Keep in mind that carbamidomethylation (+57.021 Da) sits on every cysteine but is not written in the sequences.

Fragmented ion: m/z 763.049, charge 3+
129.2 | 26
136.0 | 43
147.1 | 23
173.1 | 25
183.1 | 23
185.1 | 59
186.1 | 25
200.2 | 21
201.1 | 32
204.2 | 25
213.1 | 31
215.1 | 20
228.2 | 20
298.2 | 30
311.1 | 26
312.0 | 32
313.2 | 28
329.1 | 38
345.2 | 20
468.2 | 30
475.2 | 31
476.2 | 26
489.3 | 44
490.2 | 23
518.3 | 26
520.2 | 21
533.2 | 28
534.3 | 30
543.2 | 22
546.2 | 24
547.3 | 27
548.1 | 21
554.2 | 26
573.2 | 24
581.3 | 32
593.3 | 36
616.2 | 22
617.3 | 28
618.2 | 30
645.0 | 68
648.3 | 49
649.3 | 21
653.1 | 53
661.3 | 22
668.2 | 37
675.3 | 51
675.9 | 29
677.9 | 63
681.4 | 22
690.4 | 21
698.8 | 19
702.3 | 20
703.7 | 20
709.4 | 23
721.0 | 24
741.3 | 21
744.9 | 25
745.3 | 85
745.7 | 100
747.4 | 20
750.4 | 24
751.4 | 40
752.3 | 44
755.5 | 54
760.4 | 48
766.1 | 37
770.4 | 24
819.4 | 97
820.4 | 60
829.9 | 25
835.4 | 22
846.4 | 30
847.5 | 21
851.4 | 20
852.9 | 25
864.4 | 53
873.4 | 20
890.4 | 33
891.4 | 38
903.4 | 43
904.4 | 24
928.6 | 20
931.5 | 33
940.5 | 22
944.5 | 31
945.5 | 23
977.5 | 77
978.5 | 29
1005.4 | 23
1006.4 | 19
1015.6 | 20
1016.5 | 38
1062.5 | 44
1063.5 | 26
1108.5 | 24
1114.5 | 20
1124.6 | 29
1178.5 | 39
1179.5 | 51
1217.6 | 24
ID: IAIVHN[Deamidated]GSALFTGDAGSGESNIR
Assignment confidence: 90%
Other possibilities: none close
Modified residues: deamidation on N6; Formula: C97H155N29O35; Bonds covered: 13 of 22; Protein match: site-specific DNA-methyltransferase (adenine-specific) (Tery_4473, Q10WB4); Protein positions: 371-393; Precursor neutral mass: 2286.125 Da; Order taken from the database: I1-A2, V4-H5, N6-A9, G16-S17, S20-R23
Marked peaks:
ion	m/z
b2	185.1
b3	298.2
y4	489.3
b5	534.3
y5	618.2
y6	675.3
b14-H2O(2+)	690.4
y8	819.4
y8 M+1	820.4
b18(2+)	835.4
b9	864.4
y9-NH3	873.4
y9	890.4
b10	977.5
b10 M+1	978.5
y10	1005.4
y11	1062.5
y11 M+1	1063.5
b11	1124.6

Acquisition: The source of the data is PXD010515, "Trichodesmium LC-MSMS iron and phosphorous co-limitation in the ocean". Sample organism: Trichodesmium erythraeum IMS101. Proteolysis: trypsin. The instrument in this experiment was Orbitrap Fusion. Fragment tolerance: 0.5 m/z.